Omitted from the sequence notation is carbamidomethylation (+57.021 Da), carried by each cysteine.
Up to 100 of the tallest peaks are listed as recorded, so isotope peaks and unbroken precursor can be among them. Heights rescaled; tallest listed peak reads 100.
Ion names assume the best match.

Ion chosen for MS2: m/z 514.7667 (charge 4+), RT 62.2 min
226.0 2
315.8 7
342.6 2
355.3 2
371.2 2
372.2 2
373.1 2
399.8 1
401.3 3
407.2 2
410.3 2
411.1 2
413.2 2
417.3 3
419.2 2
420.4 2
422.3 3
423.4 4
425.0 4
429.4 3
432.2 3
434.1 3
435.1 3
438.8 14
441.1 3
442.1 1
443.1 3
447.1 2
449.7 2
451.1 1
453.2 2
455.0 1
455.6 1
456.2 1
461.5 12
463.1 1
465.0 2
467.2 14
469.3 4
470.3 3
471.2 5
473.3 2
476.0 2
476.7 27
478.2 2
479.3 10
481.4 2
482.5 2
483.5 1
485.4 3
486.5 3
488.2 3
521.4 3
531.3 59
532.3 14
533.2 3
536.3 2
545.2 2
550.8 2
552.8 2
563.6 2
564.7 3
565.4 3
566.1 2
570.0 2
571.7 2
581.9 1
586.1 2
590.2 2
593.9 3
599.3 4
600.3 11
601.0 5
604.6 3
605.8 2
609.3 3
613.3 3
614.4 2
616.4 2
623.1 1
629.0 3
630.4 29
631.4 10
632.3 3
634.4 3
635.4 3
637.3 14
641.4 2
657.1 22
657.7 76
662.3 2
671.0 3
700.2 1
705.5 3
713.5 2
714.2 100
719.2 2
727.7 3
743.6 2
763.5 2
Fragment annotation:
417.3,y3
531.3,y4
630.4,y5
657.7,b12++
438.8,b12+++
714.2,b13++
637.3,b17+++
532.3,y4 M+1
631.4,y5 M+1
Matches: {"DNNRIARACGANIVNRLE": "99%"}
PTMs: only the fixed ones
Formula: C82H142N32O28S
Calculated mass: 2055.0392 Da
Matched intensity: 51%
Bond coverage: 5 of 17
Taxon: Schizosaccharomyces pombe
Precursor neutral mass: 2055.038 Da

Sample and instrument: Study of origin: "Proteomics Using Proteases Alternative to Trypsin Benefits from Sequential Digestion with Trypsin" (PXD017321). Source organism: Schizosaccharomyces pombe OY26. Sample details: strain: oy26; material: whole cell lysate; extract: in-gel digest with AspN. Peptides were generated by digestion with Asp-N. Recorded with CID fragmentation (instrument: LTQ Orbitrap Elite). Fragment m/z values are accurate only to about 0.5.